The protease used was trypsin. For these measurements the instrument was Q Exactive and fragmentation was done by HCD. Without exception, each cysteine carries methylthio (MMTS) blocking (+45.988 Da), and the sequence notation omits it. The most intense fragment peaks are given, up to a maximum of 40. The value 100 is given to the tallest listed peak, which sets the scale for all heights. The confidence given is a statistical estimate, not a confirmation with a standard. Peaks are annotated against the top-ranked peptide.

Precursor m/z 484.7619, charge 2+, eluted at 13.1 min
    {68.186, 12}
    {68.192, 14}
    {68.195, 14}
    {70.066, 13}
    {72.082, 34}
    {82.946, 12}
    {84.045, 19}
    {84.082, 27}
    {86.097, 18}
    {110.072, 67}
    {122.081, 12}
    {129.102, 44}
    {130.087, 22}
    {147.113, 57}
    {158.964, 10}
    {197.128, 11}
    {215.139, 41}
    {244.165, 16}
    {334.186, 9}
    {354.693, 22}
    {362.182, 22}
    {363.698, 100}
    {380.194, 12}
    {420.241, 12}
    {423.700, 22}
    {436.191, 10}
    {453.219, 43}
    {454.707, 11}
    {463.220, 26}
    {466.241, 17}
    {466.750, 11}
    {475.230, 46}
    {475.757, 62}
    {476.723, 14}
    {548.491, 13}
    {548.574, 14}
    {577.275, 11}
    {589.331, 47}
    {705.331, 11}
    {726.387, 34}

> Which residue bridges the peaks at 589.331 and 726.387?
The interval measures 137.056 and matches histidine (H), residue mass 137.059.

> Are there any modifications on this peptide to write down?
No, nothing to report.

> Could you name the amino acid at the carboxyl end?
Lysine (K).

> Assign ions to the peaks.
147.113: y1
589.331: y5
726.387: y6
363.698: y6++
420.241: y7++
380.194: b3
129.102: y1-H2O
130.087: y1-NH3
354.693: y6-H2O++
362.182: b3-H2O
577.275: b5-H2O
705.331: b6-H2O
215.139: a2
475.757: p-H2O++
466.241: internal IHSQ
72.082: immonium V
84.045: immonium E-H2O
84.082: immonium K-NH3
86.097: immonium L/I
110.072: immonium H

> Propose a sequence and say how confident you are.
EIHSQQVK
Confidence: 0.98

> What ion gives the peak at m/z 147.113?
m/z 147.113: y1, the last residue (K), charge 1+.

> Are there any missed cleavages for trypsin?
No.

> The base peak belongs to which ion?
The ion observed at m/z 363.698 is y6++. It represents the last 6 residues (HSQQVK), charge 2+.

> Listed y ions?
y1, y5, y6 and y7.